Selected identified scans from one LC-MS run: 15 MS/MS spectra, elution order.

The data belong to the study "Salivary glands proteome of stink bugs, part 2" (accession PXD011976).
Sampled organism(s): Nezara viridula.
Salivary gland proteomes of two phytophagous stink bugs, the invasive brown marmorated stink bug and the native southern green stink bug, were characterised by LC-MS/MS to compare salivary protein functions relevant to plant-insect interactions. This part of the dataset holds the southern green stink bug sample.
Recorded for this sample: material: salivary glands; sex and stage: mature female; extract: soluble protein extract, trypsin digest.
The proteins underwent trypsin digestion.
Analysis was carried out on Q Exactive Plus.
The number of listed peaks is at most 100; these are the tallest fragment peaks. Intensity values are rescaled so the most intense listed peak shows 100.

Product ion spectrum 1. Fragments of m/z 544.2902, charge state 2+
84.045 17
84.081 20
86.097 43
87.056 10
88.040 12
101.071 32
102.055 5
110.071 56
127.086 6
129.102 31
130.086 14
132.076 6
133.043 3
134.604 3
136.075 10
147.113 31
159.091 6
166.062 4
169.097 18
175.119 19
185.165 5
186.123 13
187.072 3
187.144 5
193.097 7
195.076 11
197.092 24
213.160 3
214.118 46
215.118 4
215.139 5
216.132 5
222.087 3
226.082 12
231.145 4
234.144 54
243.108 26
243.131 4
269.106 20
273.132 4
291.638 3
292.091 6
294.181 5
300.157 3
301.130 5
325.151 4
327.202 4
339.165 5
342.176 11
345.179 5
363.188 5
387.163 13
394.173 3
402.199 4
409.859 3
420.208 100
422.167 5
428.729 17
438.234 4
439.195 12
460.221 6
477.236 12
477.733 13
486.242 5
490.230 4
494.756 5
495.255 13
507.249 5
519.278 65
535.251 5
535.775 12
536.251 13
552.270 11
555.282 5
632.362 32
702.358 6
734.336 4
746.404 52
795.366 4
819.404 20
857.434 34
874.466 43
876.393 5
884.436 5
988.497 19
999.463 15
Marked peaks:
mz,ion
84.05,imm E-H2O
84.08,imm K-NH3
86.10,imm L/I
87.06,imm N
101.07,imm Q
102.06,imm E
129.10,y1-H2O
130.09,y1-NH3
147.11,y1
185.17,internal LV-CO
186.12,a2
187.07,internal GE
197.09,b2-NH3
213.16,internal LV
214.12,b2
216.13,y2-H2O
234.14,y2
243.11,internal NQ
325.15,b3-NH3
327.20,internal NLV
342.18,b3
345.18,y3-H2O
363.19,y3
402.20,y4-H2O
420.21,y4
428.73,y8-H2O^2+
439.20,b4-NH3
486.24,y9-NH3^2+
494.76,y9^2+
519.28,y5
535.78,prec-NH3^2+
632.36,y6
746.40,y7
857.43,y8-NH3
874.47,y8
988.50,y9
Hits: {"VNQNLVGESK": "confident"}
Formula: C45H78N14O17
Precursor mass error: -1.0 ppm
Matched intensity: 66%

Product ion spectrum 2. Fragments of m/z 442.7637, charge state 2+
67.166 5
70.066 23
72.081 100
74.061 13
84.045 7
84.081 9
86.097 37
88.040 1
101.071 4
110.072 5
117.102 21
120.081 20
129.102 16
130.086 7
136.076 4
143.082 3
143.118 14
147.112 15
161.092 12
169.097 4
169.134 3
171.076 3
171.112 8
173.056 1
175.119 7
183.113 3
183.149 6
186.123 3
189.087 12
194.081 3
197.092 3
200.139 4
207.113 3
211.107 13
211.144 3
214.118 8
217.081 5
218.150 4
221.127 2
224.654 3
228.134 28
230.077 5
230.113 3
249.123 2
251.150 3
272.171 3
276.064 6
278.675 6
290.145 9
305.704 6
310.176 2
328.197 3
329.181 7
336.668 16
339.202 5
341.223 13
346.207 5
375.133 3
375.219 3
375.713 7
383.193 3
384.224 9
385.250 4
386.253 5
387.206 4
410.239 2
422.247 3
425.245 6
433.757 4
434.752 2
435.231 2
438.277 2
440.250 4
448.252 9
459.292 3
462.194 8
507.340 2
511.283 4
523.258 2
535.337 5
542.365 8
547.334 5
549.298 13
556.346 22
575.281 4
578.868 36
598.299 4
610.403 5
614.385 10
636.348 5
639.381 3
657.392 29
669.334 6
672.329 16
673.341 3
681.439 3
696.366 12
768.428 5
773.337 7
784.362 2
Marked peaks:
mz,ion
70.07,imm P
72.08,imm V
74.06,imm T
84.05,imm Q-NH3
84.08,imm K-NH3
86.10,imm L/I
101.07,imm Q
129.10,y1-H2O
130.09,y1-NH3
147.11,y1
200.14,a2
211.11,b2-NH3
218.15,y2
228.13,b2
278.68,y5^2+
328.20,y3-H2O
329.18,b3
339.20,internal PLQ
346.21,y3
384.22,y7-H2O^2+
410.24,internal PLQA
433.76,prec-H2O^2+
440.25,internal QTPL
459.29,y4
556.35,y5
639.38,y6-H2O
657.39,y6
768.43,y7-NH3
Hits: {"VQTPLQAK": "confident"}
Formula: C39H69N11O12
Precursor mass error: +0.1 ppm
Matched intensity: 47%

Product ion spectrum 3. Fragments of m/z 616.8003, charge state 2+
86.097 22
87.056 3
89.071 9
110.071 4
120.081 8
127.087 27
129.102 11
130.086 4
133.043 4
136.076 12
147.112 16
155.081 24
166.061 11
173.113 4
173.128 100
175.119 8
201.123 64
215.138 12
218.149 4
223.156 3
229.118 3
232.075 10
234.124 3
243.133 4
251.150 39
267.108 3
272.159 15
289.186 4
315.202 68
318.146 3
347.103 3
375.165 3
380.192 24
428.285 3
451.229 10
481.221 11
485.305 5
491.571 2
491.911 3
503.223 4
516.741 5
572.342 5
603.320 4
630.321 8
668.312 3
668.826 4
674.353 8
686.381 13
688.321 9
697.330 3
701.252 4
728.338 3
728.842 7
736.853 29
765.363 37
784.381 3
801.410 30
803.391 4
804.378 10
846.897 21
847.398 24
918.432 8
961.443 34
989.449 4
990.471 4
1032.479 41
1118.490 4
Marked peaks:
mz,ion
86.10,imm L/I
87.06,imm N
129.10,y1-H2O
130.09,y1-NH3
133.04,imm C(cam)
147.11,y1
173.13,a2
201.12,b2
218.15,y2
232.08,internal AC[Carbamidomethyl]
272.16,b3
315.20,y3
347.10,internal AC[Carbamidomethyl]D
428.29,y4
481.22,y9^2+
485.31,y5
516.74,y10^2+
572.34,y6
686.38,y7
784.38,y8-NH3
801.41,y8
961.44,y9
1032.48,y10
Hits: {"SLAC[Carbamidomethyl]DNSGLPAK": "confident"}
Formula: C50H85N15O19S
Precursor mass error: -0.5 ppm
Matched intensity: 53%

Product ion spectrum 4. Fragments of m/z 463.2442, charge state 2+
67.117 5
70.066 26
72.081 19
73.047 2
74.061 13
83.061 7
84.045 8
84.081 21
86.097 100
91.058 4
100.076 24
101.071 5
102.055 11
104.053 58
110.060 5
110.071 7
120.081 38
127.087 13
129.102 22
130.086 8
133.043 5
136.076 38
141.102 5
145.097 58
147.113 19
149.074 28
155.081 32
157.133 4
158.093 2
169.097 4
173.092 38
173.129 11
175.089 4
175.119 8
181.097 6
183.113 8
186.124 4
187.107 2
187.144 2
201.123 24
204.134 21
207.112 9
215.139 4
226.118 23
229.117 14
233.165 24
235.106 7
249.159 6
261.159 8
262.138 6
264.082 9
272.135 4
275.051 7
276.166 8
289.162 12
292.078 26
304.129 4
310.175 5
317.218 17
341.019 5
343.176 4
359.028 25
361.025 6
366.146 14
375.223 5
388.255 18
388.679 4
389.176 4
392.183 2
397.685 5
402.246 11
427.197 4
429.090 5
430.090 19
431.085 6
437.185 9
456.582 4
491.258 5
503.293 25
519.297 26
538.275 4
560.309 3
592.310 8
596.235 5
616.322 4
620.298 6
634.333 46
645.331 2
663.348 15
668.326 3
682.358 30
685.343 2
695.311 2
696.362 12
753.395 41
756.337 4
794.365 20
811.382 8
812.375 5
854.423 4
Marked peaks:
mz,ion
74.06,imm T
84.08,imm K-NH3
86.10,imm L/I
104.05,imm M
129.10,y1-H2O
130.09,y1-NH3
136.08,imm Y
145.10,a2
147.11,y1
155.08,b2-H2O
173.09,b2
186.12,y2-H2O
187.11,y2-NH3
204.13,y2
226.12,b3-H2O
317.22,y3
366.15,internal AYM
388.26,y4
437.19,internal AYMA
519.30,y5
682.36,y6
753.40,y7
Hits: {"ATAYMALGK": "confident"}
Formula: C41H68N10O12S
Precursor mass error: -0.0 ppm
Matched intensity: 46%

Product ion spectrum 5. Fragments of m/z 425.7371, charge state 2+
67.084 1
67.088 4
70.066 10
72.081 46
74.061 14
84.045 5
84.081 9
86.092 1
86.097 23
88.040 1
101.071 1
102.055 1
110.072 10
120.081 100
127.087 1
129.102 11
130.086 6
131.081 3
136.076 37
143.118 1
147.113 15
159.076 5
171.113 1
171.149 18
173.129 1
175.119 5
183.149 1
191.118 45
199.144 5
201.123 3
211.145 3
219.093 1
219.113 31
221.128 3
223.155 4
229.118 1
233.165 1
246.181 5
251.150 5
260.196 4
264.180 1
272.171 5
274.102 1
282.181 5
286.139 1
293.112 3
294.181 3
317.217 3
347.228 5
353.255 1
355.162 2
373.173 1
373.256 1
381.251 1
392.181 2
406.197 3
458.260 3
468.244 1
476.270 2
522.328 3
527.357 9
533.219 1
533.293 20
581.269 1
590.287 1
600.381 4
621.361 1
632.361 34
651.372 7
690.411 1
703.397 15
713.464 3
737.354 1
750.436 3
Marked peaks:
mz,ion
72.08,imm V
84.05,imm E-H2O
84.08,imm K-NH3
86.10,imm L/I
102.06,imm E
120.08,imm F
129.10,y1-H2O
130.09,y1-NH3
143.12,internal AV-CO
147.11,y1
171.11,internal AV
173.13,internal SI-CO
191.12,a2
201.12,internal SI
219.11,b2
260.20,y2
274.10,internal GES
286.14,internal VGE
347.23,y3
373.17,internal VGES
458.26,y4-H2O
476.27,y4
533.29,y5
632.36,y6
703.40,y7
Hits: {"FAVGESIK": "confident"}
Formula: C39H63N9O12
Precursor mass error: +0.0 ppm
Matched intensity: 65%

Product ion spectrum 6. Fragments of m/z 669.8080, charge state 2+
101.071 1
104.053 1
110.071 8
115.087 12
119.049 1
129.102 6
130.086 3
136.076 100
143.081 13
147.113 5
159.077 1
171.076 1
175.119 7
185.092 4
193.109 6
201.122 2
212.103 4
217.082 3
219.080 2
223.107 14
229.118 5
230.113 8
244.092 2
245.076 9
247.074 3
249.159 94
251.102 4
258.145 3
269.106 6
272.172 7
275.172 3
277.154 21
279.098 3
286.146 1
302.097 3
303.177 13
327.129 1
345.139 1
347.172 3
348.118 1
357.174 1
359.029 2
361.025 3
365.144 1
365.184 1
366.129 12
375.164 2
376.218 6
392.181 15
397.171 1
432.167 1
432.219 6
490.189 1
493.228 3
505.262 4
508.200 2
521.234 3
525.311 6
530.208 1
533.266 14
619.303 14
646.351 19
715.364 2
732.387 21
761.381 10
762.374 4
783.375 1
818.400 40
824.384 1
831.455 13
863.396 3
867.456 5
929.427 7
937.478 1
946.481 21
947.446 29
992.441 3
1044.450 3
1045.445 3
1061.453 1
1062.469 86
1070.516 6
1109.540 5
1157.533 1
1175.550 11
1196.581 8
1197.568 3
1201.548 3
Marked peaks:
mz,ion
101.07,imm Q
136.08,imm Y
175.12,y1
201.12,internal LD-CO
217.08,internal DE-CO
229.12,internal LD
245.08,internal DE
249.16,a2
277.15,b2
302.10,internal DEG
303.18,y2
392.18,b3
432.22,y3
533.27,y4
646.35,y5
761.38,y6
818.40,y7
929.43,y8-H2O
947.45,y8
1044.45,y9-H2O
1045.45,y9-NH3
1062.47,y9
1157.53,y10-H2O
1175.55,y10
Hits: {"YLDEGDLTEQR": "fairly confident"}
Formula: C56H87N15O23
Precursor mass error: -6.3 ppm
Matched intensity: 63%

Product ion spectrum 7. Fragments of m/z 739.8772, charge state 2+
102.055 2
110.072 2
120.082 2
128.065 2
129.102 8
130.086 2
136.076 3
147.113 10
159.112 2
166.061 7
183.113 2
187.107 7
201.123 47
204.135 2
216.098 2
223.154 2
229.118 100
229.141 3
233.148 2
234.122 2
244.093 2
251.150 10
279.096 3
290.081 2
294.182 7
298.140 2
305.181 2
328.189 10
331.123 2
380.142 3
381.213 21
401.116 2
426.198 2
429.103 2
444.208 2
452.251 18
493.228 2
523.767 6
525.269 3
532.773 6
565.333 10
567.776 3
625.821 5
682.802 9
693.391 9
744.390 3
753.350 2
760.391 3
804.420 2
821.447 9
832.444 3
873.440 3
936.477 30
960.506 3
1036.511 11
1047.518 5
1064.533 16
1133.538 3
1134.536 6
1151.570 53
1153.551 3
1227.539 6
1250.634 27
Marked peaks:
mz,ion
102.06,imm E
120.08,imm F
129.10,y1-H2O
130.09,y1-NH3
147.11,y1
159.11,internal VS-CO
187.11,internal VS
201.12,a2
216.10,internal SQ
229.12,b2
244.09,internal QD
294.18,y2
328.19,b3
331.12,internal SQD
381.21,y3
444.21,internal EVSQ
452.25,y4
523.77,y9-H2O^2+
525.27,b5-H2O
532.77,y9^2+
565.33,y5
567.78,y10-NH3^2+
625.82,y11^2+
693.39,y6
804.42,y7-NH3
821.45,y7
936.48,y8
1047.52,y9-NH3
1064.53,y9
1134.54,y10-NH3
1151.57,y10
1250.63,y11
Hits: {"VEVSQDQQLASFK": "confident"}
Formula: C64H103N17O23
Precursor mass error: -1.0 ppm
Matched intensity: 80%

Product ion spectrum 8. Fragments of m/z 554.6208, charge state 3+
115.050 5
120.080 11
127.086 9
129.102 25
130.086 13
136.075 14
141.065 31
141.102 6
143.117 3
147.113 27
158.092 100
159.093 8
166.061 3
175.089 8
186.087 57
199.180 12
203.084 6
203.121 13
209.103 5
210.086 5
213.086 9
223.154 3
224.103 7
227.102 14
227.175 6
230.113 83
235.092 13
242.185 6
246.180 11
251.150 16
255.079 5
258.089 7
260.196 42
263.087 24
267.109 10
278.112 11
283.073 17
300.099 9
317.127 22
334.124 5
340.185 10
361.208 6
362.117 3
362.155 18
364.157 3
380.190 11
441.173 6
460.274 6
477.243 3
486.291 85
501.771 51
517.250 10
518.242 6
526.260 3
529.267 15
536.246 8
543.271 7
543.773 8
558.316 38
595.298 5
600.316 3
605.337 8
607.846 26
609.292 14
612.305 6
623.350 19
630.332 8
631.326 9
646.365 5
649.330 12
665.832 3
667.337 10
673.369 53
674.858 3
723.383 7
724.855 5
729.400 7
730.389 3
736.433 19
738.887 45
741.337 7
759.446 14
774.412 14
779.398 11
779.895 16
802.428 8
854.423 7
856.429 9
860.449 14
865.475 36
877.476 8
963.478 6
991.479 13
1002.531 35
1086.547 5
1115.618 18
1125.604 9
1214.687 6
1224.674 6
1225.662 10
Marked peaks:
mz,ion
129.10,y1-H2O
130.09,y1-NH3
147.11,y1
158.09,a2
175.09,internal AM-CO
186.09,b2
203.08,internal AM
223.15,internal LH-CO
227.10,internal PE
235.09,internal MM-CO
242.19,y2-H2O
251.15,internal LH
260.20,y2
263.09,internal MM
267.11,internal HE
300.10,b3-NH3
317.13,b3
334.12,internal AMM
340.19,internal PEL
362.16,internal MMV
380.19,internal LHE
477.24,internal ELHP
486.29,y4
501.77,y8^2+
517.25,internal HELH
558.32,y9^2+
605.34,y5-H2O
607.85,y10^2+
623.35,y5
673.37,y11^2+
736.43,y6
738.89,y12^2+
774.41,y13^2+
865.48,y7
1002.53,y8
1115.62,y9
1214.69,y10
Hits: {"NAMMVLHELHPELK": "confident"}
Formula: C73H120N20O20S2
Precursor mass error: -1.4 ppm
Matched intensity: 60%

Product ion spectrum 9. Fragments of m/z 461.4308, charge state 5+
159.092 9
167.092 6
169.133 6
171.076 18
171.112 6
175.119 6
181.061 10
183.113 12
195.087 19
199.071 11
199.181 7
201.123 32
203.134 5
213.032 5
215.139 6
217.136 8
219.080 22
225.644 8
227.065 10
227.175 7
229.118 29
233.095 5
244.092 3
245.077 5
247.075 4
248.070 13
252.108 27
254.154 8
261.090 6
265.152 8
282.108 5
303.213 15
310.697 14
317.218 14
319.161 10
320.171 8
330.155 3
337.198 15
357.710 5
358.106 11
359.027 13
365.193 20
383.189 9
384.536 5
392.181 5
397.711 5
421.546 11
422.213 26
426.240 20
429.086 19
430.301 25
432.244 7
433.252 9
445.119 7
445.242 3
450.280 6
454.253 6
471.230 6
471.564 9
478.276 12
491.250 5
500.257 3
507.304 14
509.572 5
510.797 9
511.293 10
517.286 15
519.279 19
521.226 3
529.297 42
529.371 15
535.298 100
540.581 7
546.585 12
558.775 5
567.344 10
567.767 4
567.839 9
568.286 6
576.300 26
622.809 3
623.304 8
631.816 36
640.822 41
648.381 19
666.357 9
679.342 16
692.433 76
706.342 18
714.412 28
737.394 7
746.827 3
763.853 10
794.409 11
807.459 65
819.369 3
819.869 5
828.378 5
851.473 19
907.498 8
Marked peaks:
mz,ion
159.09,imm W
167.09,a2
171.11,internal GL
195.09,b2
199.18,internal LI-CO
219.08,internal DM-CO
227.07,internal ED-H2O
227.18,internal LI
233.10,internal ME-CO
244.09,internal EN
245.08,internal ED
247.08,internal DM
252.11,b3
261.09,internal ME
265.15,y5^2+
319.16,y3
337.20,a4
357.71,y7^2+
365.19,b4
383.19,internal PLGD
384.54,y10^3+
426.24,y8^2+
432.24,y4
450.28,a5
471.23,y12^3+
471.56,y12^3+ isotope
478.28,b5
507.30,a6
509.57,y13^3+
517.29,b6-H2O
519.28,y9^2+
529.30,y5
535.30,b6
567.77,b11-H2O^2+
576.30,y10^2+
631.82,y11-H2O^2+
640.82,y11^2+
648.38,b7
706.34,y12^2+
714.41,y7
763.85,y13^2+
819.37,y14-H2O^2+
819.87,y14-NH3^2+
828.38,y14^2+
851.47,y8
Hits: {"GHGLIGIEDMENWHGKPLGDK": "confident"}
Formula: C101H155N29O31S
Precursor mass error: +0.5 ppm
Matched intensity: 50%
Another precursor seems to contribute: LDYVLGLK (2+), giving b2 229.12, y3 317.22, b3 392.18, y4 430.30, b4 491.25, y5 529.37, y6 692.43, y7 807.46

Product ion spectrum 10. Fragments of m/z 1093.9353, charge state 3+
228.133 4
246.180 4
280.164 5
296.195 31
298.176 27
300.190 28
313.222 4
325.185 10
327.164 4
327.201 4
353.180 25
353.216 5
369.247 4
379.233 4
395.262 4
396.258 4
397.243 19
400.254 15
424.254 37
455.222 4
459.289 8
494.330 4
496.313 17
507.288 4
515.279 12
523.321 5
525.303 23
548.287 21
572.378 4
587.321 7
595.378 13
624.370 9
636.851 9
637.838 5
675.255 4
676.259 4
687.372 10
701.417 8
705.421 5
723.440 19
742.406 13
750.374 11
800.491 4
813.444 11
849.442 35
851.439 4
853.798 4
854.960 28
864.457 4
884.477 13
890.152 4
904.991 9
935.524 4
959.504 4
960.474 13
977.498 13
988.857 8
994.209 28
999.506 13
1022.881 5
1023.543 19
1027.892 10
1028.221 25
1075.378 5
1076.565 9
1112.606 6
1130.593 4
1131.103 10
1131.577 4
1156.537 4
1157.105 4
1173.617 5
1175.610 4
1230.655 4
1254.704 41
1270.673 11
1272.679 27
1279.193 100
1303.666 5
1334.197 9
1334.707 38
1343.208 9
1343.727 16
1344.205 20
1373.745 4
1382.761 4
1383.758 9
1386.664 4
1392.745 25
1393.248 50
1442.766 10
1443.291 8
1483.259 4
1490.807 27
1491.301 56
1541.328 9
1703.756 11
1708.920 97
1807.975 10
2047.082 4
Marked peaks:
mz,ion
228.13,internal VQ
246.18,y2
280.16,internal VTP-H2O
296.20,internal PVV
298.18,internal VTP
300.19,b3
325.19,internal VQP
327.16,internal QPT
327.20,internal VVQ
369.25,a4
379.23,b4-H2O
397.24,b4
424.25,internal PVVQ
455.22,internal PTQQ
459.29,y4
496.31,b5
572.38,y5
595.38,b6
701.42,y6
705.42,b7-H2O
723.44,b7
800.49,y7
854.96,y15^2+
994.21,y27^3+
1023.54,y18^2+
1027.89,y28^3+
1028.22,y28^3+ isotope
1112.61,b21^2+
1130.59,y20^2+
1131.10,y20^2+ isotope
1230.66,y22^2+
1254.70,y11
1270.67,y23-NH3^2+
1279.19,y23^2+
1334.20,y24-H2O^2+
1334.71,y24-NH3^2+
1343.21,y24^2+
1382.76,y12
1383.76,y25-H2O^2+
1392.75,y25^2+
1393.25,y25^2+ isotope
1490.81,y27^2+
1491.30,y27^2+ isotope
1541.33,y28^2+
1708.92,y15
1807.98,y16
Hits: {"VVTPVVQPTVVDTHVPTQQPTQQVELNVVK": "confident"}
Formula: C146H243N39O46
Precursor mass error: -1.0 ppm
Matched intensity: 65%

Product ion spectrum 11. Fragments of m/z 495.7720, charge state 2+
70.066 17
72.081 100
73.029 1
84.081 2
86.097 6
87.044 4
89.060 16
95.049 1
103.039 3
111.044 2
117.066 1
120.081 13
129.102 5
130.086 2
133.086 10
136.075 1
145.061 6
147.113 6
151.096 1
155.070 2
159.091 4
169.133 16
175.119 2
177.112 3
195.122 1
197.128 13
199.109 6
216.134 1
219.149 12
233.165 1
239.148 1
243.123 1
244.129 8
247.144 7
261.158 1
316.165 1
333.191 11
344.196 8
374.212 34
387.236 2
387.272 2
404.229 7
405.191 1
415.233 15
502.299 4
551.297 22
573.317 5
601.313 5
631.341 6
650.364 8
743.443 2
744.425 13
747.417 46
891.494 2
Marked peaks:
mz,ion
70.07,imm P
72.08,imm V
84.08,imm K-NH3
117.07,a2
120.08,imm F
129.10,y1-H2O
130.09,y1-NH3
145.06,b2
147.11,y1
159.09,imm W
169.13,internal VP-CO
197.13,internal VP
216.13,a3
219.15,internal VF-CO
244.13,b3
247.14,internal VF
316.17,y2-NH3
333.19,y2
344.20,internal PVF
374.21,y6^2+
404.23,y3
405.19,internal FAW
415.23,y7-NH3^2+
551.30,y4
601.31,internal PVFAW
650.36,y5
747.42,y6
Hits: {"SGVPVFAWK": "confident"}
Formula: C49H71N11O11
Precursor mass error: -4.0 ppm
Matched intensity: 79%

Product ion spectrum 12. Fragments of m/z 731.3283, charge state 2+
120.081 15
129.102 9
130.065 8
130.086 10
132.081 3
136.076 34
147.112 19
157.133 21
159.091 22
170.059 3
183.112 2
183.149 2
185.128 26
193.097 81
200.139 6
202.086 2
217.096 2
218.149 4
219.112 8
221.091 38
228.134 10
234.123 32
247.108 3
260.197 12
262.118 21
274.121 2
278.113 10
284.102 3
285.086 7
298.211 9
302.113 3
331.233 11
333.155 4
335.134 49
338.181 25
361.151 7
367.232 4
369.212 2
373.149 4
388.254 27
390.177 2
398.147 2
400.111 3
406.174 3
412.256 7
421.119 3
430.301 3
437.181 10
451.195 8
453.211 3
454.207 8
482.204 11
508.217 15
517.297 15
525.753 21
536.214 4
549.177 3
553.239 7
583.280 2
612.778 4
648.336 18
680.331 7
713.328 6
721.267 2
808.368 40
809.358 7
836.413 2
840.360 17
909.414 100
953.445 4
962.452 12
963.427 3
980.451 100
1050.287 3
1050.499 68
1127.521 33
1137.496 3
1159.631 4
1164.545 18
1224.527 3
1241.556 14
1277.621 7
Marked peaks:
mz,ion
120.08,imm F
129.10,y1-H2O
130.09,y1-NH3
136.08,imm Y
147.11,y1
193.10,a2
219.11,internal FA
221.09,b2
234.12,internal NF-CO
260.20,y2
262.12,internal NF
278.11,internal YN
331.23,y3
333.16,internal NFA
335.13,b3
388.25,y4
421.12,internal C[Carbamidomethyl]ME
454.21,a4
482.20,b4
517.30,y5
536.21,b5-NH3
553.24,b5
612.78,y11-NH3^2+
648.34,y6
808.37,y7
909.41,y8
963.43,y9-NH3
980.45,y9
1127.52,y10
1224.53,y11-NH3
1241.56,y11
Hits: {"GYNFATC[Carbamidomethyl]MEGALK": "confident"}
Formula: C63H96N16O20S2
Precursor mass error: -0.5 ppm
Matched intensity: 64%
Another precursor seems to contribute: AILNPLC[Carbamidomethyl]QVDYR (2+), giving b2 185.13, b3 298.21, y2 338.18, b4 412.26, y3 453.21, y5 680.33, y6 840.36, y7 953.45, y8 1050.50, y9 1164.55, y10 1277.62

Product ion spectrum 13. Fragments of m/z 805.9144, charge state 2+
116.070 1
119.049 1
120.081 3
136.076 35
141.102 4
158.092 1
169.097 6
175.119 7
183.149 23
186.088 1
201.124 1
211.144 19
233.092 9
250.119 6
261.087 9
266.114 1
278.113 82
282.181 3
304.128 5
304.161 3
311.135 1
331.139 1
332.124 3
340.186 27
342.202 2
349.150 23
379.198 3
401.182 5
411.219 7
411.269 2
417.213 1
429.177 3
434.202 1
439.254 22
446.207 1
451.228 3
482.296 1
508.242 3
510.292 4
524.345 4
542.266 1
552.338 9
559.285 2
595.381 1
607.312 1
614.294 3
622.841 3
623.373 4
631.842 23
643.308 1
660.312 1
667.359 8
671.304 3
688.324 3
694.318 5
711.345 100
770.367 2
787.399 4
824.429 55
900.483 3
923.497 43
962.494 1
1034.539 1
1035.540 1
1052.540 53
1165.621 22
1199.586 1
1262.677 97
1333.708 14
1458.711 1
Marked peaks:
mz,ion
120.08,imm F
136.08,imm Y
141.10,internal AP-CO
158.09,y1-NH3
169.10,internal AP
175.12,y1
183.15,internal PL-CO
186.09,internal NA
211.14,internal PL
250.12,a2
261.09,b2-NH3
278.11,b2
282.18,internal APL
304.16,y2
331.14,b3-H2O
332.12,b3-NH3
340.19,internal PLE
342.20,internal LEV
349.15,b3
429.18,b4-NH3
434.20,y3-NH3
439.25,internal PLEV
446.21,b4
451.23,y3
552.34,internal PLEVL
559.29,b5
614.29,y4
622.84,y10-H2O^2+
631.84,y10^2+
667.36,y11^2+
671.30,b6-NH3
688.32,b6
694.32,y5-NH3
711.35,y5
770.37,b7-NH3
787.40,b7
824.43,y6
900.48,b8
923.50,y7
1052.54,y8
1165.62,y9
1262.68,y10
1333.71,y11
Hits: {"YNAPLEVLPYFER": "confident"}
Formula: C77H111N17O21
Precursor mass error: +0.1 ppm
Matched intensity: 92%

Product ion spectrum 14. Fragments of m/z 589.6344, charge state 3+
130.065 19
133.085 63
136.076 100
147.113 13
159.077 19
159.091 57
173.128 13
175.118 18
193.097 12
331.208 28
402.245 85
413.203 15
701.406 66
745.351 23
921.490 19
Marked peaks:
mz,ion
136.08,imm Y
159.08,b2
159.09,imm W
175.12,y1
331.21,y3
402.25,y4
413.20,internal PLSD
701.41,y6
921.49,y8
Hits: {"ASPLSDAGFGYIWAGVR": "fairly confident"}
Formula: C82H119N21O23
Precursor mass error: +1.5 ppm
Matched intensity: 74%

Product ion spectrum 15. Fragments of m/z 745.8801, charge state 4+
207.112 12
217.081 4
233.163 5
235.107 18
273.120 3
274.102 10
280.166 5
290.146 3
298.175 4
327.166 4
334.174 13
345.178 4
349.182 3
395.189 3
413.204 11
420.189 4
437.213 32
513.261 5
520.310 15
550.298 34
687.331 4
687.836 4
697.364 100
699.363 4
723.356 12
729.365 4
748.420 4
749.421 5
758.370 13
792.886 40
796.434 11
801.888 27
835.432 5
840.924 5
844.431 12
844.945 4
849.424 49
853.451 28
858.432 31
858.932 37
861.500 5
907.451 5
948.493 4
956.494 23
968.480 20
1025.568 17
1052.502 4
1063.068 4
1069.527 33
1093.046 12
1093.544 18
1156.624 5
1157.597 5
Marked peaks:
mz,ion
207.11,internal YA-CO
217.08,internal TD
235.11,internal YA
273.12,y2-NH3
274.10,internal TDG
280.17,internal SLP-H2O
290.15,y2
298.18,internal SLP
334.17,internal LGY
345.18,internal SSLG
349.18,y5^2+
413.20,internal PVTD
420.19,y3-NH3
437.21,y3
550.30,y4
687.33,b13^2+
687.84,b13^2+ isotope
697.36,y5
758.37,b15^2+
792.89,b16-H2O^2+
796.43,y6
801.89,b16^2+
835.43,y7-H2O
849.42,b17-H2O^2+
853.45,y7
858.43,b17^2+
858.93,b17^2+ isotope
956.49,b19^2+
968.48,y8
1052.50,b10
1069.53,y9
1093.05,b22^2+
1093.54,b22^2+ isotope
Hits: {"KDDSVSSLGYALHAASLPVTDGVFLFDR": "fairly confident"}
Formula: C134H206N34O43
Precursor mass error: -2.2 ppm
Matched intensity: 83%